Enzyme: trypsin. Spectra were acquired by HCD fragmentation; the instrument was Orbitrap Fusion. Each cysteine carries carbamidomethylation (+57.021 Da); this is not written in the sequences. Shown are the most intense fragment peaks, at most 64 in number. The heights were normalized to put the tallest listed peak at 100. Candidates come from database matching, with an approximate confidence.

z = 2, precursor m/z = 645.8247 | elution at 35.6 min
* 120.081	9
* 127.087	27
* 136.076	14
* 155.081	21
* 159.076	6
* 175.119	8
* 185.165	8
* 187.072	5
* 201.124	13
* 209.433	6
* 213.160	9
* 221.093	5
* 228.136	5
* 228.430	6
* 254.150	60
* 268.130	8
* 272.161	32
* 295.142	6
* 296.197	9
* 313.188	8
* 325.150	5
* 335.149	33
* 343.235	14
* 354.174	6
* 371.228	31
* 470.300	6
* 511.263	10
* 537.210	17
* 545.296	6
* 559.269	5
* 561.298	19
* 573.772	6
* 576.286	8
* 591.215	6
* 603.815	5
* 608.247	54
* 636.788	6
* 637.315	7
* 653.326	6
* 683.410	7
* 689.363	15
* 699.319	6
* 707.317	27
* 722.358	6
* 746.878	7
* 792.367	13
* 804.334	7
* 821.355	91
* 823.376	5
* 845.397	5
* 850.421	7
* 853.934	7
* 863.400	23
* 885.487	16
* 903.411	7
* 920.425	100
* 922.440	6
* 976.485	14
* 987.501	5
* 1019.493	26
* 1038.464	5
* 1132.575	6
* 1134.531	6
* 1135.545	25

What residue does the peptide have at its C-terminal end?
R, arginine.

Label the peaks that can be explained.
b(2): 159.076
y(1): 175.119
LV-CO internal: 185.165
SL internal: 201.124
LV internal: 213.160
b(3)-H2O: 254.150
b(3): 272.161
VVN internal: 313.188
y(2): 335.149
a(4): 343.235
b(4): 371.228
b(5): 470.300
y(4): 537.210
y(5)-NH3: 591.215
y(5): 608.247
precursor-NH3++: 637.315
b(7): 683.410
y(6): 707.317
y(7)-NH3: 804.334
y(7): 821.355
y(8)-NH3: 903.411
y(8): 920.425
y(9): 1019.493
y(10): 1132.575

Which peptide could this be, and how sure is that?
* ASLVVNVASDCR (confidence 99%)

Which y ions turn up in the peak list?
y1, y2, y4, y5, y6, y7, y8, y9 and y10.

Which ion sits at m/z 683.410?
m/z 683.410 is assigned as b(7), that is, the first 7 residues (ASLVVNV), charge 1+.

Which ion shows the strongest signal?
m/z 920.425: y(8), the last 8 residues (VNVASDCR), charge 1+.

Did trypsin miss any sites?
No.